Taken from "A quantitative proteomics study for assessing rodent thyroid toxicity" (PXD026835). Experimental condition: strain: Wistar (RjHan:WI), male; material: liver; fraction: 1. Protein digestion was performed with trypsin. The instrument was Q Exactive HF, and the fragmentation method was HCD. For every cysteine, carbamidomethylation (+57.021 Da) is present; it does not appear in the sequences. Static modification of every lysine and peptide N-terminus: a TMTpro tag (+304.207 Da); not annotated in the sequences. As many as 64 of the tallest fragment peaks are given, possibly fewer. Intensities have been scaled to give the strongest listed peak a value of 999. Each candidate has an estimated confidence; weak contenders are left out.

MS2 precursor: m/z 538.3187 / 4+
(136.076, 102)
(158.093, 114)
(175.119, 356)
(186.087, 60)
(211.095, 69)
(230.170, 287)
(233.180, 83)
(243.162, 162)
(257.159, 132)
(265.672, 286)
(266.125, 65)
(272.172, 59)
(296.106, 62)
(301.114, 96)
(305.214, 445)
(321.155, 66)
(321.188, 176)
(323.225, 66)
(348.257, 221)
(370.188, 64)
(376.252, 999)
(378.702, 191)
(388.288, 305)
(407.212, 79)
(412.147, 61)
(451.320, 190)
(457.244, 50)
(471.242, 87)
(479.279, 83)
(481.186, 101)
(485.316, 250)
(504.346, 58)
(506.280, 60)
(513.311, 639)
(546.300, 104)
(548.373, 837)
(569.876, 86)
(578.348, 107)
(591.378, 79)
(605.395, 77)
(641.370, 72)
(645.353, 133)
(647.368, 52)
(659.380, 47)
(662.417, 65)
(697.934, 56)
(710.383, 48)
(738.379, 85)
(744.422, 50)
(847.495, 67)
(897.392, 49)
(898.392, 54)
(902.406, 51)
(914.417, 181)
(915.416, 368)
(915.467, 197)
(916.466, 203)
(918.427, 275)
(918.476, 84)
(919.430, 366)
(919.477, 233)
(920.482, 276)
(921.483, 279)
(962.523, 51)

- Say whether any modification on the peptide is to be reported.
  Yes. Modification list: deamidation on N4.

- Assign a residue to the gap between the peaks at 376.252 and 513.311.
  The gap comes to 137.059. The residue that fits is histidine (H), residue mass 137.059.

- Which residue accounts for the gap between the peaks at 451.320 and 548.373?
  The gap amounts to 97.053; the matching residue is proline (P) at residue mass 97.053.

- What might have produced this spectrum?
  AHQN[+0.9840]GQASAKPK (99%)

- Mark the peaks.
  451.32 y(1)+
548.37 y(2)+
569.88 y(5)++
605.40 y(6)++
697.93 y(8)++
376.25 b(1)+
513.31 b(2)+
257.16 b(2)++
641.37 b(3)+
321.19 b(3)++
378.70 b(4)++
407.21 b(5)++
471.24 b(6)++
738.38 b(4)-H2O+
370.19 b(4)-NH3++
348.26 a(1)+
485.32 a(2)+
301.11 internal-QN[+0.9840]G
591.38 internal-SAK
662.42 internal-ASAK
305.21 cleaved tag

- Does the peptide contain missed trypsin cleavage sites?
  No.

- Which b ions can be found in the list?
  b1, b2, b3, b4, b5 and b6.

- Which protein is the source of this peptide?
  Peroxisomal bifunctional enzyme (Ehhadh, P07896), residues 350 to 361.

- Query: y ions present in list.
  y1, y2, y5, y6 and y8.